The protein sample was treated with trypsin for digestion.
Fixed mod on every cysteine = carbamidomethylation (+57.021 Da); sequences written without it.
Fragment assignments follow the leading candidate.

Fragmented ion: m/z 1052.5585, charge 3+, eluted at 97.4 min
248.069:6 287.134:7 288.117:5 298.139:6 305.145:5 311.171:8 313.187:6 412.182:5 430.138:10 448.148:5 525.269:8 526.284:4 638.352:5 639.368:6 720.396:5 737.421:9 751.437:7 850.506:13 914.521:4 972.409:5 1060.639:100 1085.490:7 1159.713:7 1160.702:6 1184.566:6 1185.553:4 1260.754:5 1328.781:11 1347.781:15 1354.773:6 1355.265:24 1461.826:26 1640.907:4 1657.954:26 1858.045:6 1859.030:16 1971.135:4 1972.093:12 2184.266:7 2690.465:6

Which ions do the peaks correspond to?
751.437 y6
850.506 y7 +V
1060.639 y9 +PI
1159.713 y10 +V
1260.754 y11 +T
1347.781 y12 +S
1461.826 y13 +N
1657.954 y15 +PV
1859.030 y17 +SN
1972.093 y18 +I
2184.266 y20 +LV
1354.773 y25^2+
288.117 b3 +AES
448.148 b4 +C
972.409 b9
1085.490 b10 +L
1184.566 b11 +V
1640.907 y15-17
430.138 b4-18
248.069 internal SC
298.139 internal PEA
311.171 internal NPV
412.182 internal PEAN
525.269 internal PEANI
526.284 internal PIVSE
638.352 internal PEANIL
639.368 internal PIVSEI

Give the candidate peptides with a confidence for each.
AESCPEANILVISNPVNSTVPIVSEIFKK, 99%

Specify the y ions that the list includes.
y6, y7, y9, y10, y11, y12, y13, y15, y17, y18, y20 and y25.

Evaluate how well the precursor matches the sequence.
theoretical_mz=1052.5601; error=-1.5 ppm.